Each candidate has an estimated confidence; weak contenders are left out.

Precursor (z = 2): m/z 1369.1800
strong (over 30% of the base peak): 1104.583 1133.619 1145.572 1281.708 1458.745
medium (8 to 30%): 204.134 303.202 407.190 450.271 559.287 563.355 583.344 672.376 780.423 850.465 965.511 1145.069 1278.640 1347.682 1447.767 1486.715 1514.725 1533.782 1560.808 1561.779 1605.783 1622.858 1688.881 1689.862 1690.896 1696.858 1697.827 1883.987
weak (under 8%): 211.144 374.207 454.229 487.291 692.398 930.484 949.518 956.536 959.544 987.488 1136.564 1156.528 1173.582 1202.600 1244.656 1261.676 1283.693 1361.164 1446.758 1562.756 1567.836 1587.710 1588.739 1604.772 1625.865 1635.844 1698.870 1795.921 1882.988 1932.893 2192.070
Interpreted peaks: 204.13 = y2 | 303.20 = y3 | 450.27 = y4 | 563.36 = y5 | 692.40 = y6 | 850.47 = y8 | 1133.62 = y11 | 1261.68 = y12 | 1446.76 = y14 | 1533.78 = y15 | 1696.86 = y16 | 1795.92 = y17 | 2192.07 = y21 | 1145.07 = y22 2+ | 1173.58 = y23 2+ | 1244.66 = y12-NH3 | 1136.56 = y22-NH3 2+ | 1587.71 = b15-NH3 | 407.19 = int PPPD | 1145.57 = y22 2+ iso1 | 1447.77 = y14 iso1
Proposed peptide: [+43.0058]-KYGGPPPDSVYSGQQPSVGTEIFVGK (85%); alternatively K[+43.0058]YGGPPPDSVYSGQQPSVGTEIFVGK (15%)
PTMs: carbamylation on the N-terminus
Precursor mass error: +2.2 ppm
Intensity explained: 31%
From protein: Heterogeneous nuclear ribonucleoprotein Q (SYNCRIP, O60506)
Position in protein: 143-168
Species: Homo sapiens
Stretches of unproven order: K1-G3, P6-S9, G13-Q14, P16-V18, G19-T20, G25-K26

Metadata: Species of origin: Homo sapiens. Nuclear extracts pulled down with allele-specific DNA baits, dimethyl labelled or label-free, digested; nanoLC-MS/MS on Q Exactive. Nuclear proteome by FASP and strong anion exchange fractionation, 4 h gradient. Conditions of this sample: strain: LoVo. The proteins had been digested by trypsin. Fragmentation: HCD.